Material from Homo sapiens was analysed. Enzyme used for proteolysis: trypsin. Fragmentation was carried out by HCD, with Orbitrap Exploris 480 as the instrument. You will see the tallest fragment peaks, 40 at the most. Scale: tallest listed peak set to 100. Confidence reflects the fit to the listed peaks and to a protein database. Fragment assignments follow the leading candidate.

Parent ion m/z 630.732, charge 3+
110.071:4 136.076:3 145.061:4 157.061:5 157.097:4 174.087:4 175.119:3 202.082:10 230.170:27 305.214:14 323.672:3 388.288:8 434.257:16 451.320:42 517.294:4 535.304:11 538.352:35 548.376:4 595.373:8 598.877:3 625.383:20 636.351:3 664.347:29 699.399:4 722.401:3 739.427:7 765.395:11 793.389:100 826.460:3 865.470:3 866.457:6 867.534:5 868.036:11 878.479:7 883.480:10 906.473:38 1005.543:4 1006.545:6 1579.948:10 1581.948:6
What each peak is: 451.32 is y1 +K[+304.2071] | 538.35 is y2 +S | 595.37 is y3 +G | 598.88 is b6++ | 305.21 is cleaved tag
Match: [+304.2071]-K[+304.2071]LGSTTVGSK[+304.2071]
Confidence: 90%
Modifications: a TMTpro tag on the N-terminus, a TMTpro tag on K1 and a TMTpro tag on K10
Chemical formula: C65[13C]21H151N15[15N]6O24
Monoisotopic mass: 1889.1767 Da
Share of listed intensity explained: 21%
Bonds covered: 4 of 9
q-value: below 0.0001
Protein: Serine/threonine-protein kinase MARK1 (MARK1, Q9P0L2)
Position in protein: 460-469
Organism: Homo sapiens
Neutral mass: 1889.174 Da
Probable second peptide in the scan: [+304.2071]-ETEELVGSNSSK[+304.2071] (3+), giving 535.30 is b2 | 625.38 is y3 | 664.35 is b3 | 739.43 is y4 | 793.39 is b4 | 826.46 is y5 | 883.48 is y6 | 906.47 is b5 | 1005.54 is b6